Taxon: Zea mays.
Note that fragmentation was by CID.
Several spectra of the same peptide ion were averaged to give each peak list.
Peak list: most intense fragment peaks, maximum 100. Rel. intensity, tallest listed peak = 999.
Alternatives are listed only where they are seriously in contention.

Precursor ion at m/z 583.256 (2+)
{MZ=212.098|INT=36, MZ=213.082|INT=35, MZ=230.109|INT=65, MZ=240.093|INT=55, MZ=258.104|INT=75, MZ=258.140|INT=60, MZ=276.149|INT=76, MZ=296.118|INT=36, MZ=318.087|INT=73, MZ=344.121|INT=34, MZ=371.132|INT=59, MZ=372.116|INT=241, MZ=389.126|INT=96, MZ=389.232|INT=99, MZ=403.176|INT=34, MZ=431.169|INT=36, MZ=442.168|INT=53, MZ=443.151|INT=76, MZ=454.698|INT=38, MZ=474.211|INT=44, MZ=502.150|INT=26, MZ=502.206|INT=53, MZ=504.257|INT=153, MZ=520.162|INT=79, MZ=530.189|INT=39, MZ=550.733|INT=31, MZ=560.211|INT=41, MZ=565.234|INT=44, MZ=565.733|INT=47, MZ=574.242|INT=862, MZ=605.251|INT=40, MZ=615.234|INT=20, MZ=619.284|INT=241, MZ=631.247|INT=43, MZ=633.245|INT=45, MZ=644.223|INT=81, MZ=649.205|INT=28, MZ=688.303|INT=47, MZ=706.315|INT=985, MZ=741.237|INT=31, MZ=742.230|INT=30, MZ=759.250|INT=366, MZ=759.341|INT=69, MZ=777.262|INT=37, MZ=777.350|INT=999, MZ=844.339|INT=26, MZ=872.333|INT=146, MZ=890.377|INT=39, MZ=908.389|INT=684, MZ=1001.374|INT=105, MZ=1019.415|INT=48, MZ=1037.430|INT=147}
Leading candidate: QEMASDDIEK (prob. 99%)
PTMs: none | Chemical formula: C46H76N12O21S | Cleavages seen: 8 of 9 | Stretches of unproven order: E9-K10
Fragment ions:
a2: 230.109
b2-H2O: 240.093
b2: 258.104
y2-H2O: 258.140
y2: 276.149
int(SDD): 318.087
b3-H2O: 371.132
b3-NH3: 372.116
int(ASDD): 389.126
y3: 389.232
int(SDDI): 431.169
b4-H2O: 442.168
b4-NH3: 443.151
y8 2+: 454.698
y4: 504.257
b5-NH3: 530.189
prec-H2O 2+: 574.242
y5: 619.284
b6-H2O: 644.223
y6-H2O: 688.303
y6: 706.315
b7-H2O: 759.250
y7-H2O: 759.341
b7: 777.262
y7: 777.350
b8-H2O: 872.333
y8: 908.389
b9-H2O: 1001.374
y9: 1037.430